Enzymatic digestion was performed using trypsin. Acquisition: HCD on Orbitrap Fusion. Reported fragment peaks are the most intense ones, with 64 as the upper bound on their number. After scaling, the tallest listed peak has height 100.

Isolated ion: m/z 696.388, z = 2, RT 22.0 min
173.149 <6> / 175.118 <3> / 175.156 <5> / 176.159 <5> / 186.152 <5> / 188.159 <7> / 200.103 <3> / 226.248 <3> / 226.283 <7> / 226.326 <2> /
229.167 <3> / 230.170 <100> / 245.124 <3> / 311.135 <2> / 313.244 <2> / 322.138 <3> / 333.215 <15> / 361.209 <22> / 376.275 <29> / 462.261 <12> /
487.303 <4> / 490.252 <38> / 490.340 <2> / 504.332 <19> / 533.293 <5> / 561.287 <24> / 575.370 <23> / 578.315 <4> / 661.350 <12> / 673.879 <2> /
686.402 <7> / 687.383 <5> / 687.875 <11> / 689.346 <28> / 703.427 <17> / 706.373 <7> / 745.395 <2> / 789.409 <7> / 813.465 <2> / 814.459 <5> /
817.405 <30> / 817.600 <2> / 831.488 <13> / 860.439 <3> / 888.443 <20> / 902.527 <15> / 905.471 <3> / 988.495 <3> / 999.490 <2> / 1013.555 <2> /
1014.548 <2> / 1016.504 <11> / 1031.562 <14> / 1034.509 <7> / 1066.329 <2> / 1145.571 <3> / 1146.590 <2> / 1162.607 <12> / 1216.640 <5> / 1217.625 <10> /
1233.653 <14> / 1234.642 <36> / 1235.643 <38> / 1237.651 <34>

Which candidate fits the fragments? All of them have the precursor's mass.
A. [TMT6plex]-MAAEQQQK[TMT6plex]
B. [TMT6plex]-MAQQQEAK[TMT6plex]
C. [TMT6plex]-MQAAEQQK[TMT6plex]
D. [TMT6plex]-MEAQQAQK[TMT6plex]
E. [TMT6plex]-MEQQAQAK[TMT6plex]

Answer: D
Matched b and y fragment ions: 6 for A, 4 for B, 6 for C, 14 for D and 8 for E.

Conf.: near certain, 99%
Peak assignments:
m/z 230.17: whole tag
m/z 490.25: b2
m/z 817.41: b5
m/z 376.28: y1
m/z 689.35: b4
m/z 561.29: b3
m/z 575.37: y3
m/z 361.21: b1
m/z 888.44: b6
m/z 504.33: y2
m/z 703.43: y4
m/z 333.22: a1
m/z 902.53: y6
m/z 1031.56: y7
m/z 831.49: y5
m/z 661.35: a4
m/z 462.26: a2
m/z 687.88: prec-NH3^2
m/z 1016.50: b7
m/z 686.40: y4-NH3
m/z 789.41: a5
m/z 533.29: a3
m/z 814.46: y5-NH3
m/z 687.38: prec-H2O^2
m/z 487.30: y2-NH3
m/z 200.10: internal AQ
m/z 1013.56: y7-H2O